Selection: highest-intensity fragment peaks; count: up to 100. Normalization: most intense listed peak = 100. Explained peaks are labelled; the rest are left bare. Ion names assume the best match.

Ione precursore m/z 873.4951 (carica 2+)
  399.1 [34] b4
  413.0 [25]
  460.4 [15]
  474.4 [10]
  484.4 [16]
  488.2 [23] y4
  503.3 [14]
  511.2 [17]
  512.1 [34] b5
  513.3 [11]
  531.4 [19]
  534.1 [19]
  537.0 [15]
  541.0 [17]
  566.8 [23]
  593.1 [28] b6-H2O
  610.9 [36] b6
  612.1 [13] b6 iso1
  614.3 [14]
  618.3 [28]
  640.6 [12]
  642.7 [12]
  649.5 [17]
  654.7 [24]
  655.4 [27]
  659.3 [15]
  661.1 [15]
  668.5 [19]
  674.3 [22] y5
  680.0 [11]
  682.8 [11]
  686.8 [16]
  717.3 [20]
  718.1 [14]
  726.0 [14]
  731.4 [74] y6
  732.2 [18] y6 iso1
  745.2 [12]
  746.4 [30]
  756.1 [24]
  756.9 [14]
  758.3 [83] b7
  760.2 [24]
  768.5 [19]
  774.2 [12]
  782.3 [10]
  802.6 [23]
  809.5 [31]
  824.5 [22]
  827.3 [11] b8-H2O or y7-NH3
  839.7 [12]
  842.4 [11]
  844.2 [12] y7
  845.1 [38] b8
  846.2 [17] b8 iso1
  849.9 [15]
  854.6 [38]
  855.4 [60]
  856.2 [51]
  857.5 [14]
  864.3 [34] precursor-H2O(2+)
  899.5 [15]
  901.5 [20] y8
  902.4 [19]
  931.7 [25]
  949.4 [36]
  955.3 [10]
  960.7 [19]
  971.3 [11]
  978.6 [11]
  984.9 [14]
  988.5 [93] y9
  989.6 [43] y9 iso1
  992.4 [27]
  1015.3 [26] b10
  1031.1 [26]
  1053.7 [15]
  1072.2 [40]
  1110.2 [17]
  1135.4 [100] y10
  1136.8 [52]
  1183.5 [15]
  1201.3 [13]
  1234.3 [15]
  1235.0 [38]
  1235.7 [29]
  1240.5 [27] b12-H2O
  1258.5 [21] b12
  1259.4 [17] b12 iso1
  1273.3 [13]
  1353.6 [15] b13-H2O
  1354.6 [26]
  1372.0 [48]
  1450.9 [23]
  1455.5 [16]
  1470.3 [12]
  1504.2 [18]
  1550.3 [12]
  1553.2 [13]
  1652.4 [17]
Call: VPSDIVFSGLGWITVR (0.90)
Modified residues: none | Monoisotopic mass: 1744.9512 Da | Precursor error: +14.0 ppm | Bond coverage: 9 of 15 | From protein: Uncharacterized protein (C8U37_10199, A0A2T5IR23) | Location: 338-353 | Species: Trichococcus patagoniensis | Measured neutral mass: 1744.976 Da | Order taken from the database: V1-D4, I13-R16

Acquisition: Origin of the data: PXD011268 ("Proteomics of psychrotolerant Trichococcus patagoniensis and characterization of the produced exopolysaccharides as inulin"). The sample derives from Trichococcus patagoniensis. The sample: strain: DSM 18806T; material: cells; treatment: growth at 0 °C; extract: French press lysate, in-gel tryptic digest; fraction: gel slice c. Proteins were digested with trypsin. Instrument: LTQ Orbitrap, CID. Fragment masses are of low resolution, good to about 0.5 m/z.